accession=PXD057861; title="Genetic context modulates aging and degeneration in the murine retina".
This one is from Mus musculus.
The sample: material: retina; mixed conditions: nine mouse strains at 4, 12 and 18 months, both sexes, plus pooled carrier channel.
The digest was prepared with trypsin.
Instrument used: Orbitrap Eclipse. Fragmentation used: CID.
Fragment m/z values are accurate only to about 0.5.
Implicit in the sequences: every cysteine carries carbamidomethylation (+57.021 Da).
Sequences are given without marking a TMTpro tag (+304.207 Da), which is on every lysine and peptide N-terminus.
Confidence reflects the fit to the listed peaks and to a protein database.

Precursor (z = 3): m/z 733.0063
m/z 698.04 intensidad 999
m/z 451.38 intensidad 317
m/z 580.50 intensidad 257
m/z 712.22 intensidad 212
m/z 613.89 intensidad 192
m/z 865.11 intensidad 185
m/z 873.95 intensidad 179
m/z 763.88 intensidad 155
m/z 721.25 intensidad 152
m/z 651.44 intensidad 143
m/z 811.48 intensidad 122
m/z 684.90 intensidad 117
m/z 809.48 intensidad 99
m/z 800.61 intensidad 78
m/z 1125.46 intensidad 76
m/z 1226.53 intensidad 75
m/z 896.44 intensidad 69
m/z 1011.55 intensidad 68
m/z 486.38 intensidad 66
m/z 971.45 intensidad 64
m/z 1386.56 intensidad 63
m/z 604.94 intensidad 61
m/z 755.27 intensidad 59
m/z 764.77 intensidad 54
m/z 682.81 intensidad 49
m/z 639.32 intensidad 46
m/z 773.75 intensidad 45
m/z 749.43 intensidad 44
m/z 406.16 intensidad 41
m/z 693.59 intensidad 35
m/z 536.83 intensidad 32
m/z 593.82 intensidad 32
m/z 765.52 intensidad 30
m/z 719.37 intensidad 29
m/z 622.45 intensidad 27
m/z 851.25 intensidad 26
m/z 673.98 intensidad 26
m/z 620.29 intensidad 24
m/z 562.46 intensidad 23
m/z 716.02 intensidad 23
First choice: EGEEFDNTCCAEK
Probability: 99%
Mods: only the fixed ones | Molecular formula: C78[13C]14H143N19[15N]4O34S2 | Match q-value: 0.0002 | Protein: Potassium voltage-gated channel subfamily B member 1 (Kcnb1, Q03717) | Measured neutral mass: 2195.997 Da | Order not fixed by the main ion series: E1-E3
Identified fragments:
m/z 698.04 intensidad 999 = ?
m/z 451.38 intensidad 317 = y1
m/z 580.50 intensidad 257 = y2
m/z 712.22 intensidad 212 = ?
m/z 613.89 intensidad 192 = b8^2
m/z 865.11 intensidad 185 = b12-H2O^2
m/z 873.95 intensidad 179 = ?
m/z 763.88 intensidad 155 = ?
m/z 721.25 intensidad 152 = ?
m/z 651.44 intensidad 143 = y3
m/z 811.48 intensidad 122 = y4
m/z 684.90 intensidad 117 = b9-H2O^2
m/z 809.48 intensidad 99 = b11^2
m/z 800.61 intensidad 78 = ?
m/z 1125.46 intensidad 76 = b7
m/z 1226.53 intensidad 75 = b8
m/z 896.44 intensidad 69 = b5
m/z 1011.55 intensidad 68 = b6
m/z 486.38 intensidad 66 = y5^2
m/z 971.45 intensidad 64 = y5
m/z 1386.56 intensidad 63 = b9
m/z 604.94 intensidad 61 = b8-H2O^2
m/z 755.27 intensidad 59 = ?
m/z 764.77 intensidad 54 = ?
m/z 682.81 intensidad 49 = ?
m/z 639.32 intensidad 46 = ?
m/z 773.75 intensidad 45 = b10^2
m/z 749.43 intensidad 44 = b4
m/z 406.16 intensidad 41 = ?
m/z 693.59 intensidad 35 = ?
m/z 536.83 intensidad 32 = y6^2
m/z 593.82 intensidad 32 = y7^2
m/z 765.52 intensidad 30 = ?
m/z 719.37 intensidad 29 = ?
m/z 622.45 intensidad 27 = ?
m/z 851.25 intensidad 26 = ?
m/z 673.98 intensidad 26 = ?
m/z 620.29 intensidad 24 = b3
m/z 562.46 intensidad 23 = y2-H2O
m/z 716.02 intensidad 23 = y9-H2O^2